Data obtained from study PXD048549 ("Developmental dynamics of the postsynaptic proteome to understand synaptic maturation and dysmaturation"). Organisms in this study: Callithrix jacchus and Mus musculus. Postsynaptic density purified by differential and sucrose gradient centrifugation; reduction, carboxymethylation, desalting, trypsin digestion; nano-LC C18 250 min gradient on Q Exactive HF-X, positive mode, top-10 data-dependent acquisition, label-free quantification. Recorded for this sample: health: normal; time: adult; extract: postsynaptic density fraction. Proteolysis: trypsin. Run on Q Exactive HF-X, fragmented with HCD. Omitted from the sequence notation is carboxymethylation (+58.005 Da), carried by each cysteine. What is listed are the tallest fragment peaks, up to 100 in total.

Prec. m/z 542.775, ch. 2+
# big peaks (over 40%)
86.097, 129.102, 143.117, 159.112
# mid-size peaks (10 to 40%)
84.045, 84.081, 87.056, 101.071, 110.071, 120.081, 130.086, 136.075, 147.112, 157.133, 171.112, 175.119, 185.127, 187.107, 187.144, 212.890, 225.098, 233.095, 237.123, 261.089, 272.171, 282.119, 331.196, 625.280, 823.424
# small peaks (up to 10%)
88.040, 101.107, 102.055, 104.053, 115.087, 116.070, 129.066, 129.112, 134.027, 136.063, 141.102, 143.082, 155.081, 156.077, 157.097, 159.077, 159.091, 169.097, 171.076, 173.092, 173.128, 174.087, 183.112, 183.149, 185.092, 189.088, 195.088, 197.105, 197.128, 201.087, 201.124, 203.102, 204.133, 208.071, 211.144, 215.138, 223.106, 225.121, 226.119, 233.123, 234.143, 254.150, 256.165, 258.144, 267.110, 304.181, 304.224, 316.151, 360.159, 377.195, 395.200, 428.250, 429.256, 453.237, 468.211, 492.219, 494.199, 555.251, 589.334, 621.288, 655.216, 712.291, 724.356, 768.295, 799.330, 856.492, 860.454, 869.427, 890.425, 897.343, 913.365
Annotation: 86.10 is imm L/I; 129.10 is y1-H2O+; 84.08 is imm K-NH3; 110.07 is imm H; 331.20 is y3+; 147.11 is y1+; 120.08 is imm F; 225.10 is b2+; 130.09 is y1-NH3+; 282.12 is b3+; 377.20 is b4-H2O+; 860.45 is y8+; 395.20 is b4+; 88.04 is imm D; 234.14 is y2+; 197.11 is a2+; 101.11 is imm K
Plausible peptides:
1. SHGIFPDPSK (99%)
Modified residues: none | Calculated mass: 1083.5349 Da | Bonds covered: 6 of 9 | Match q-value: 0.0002 | Observed mass: 1083.535 Da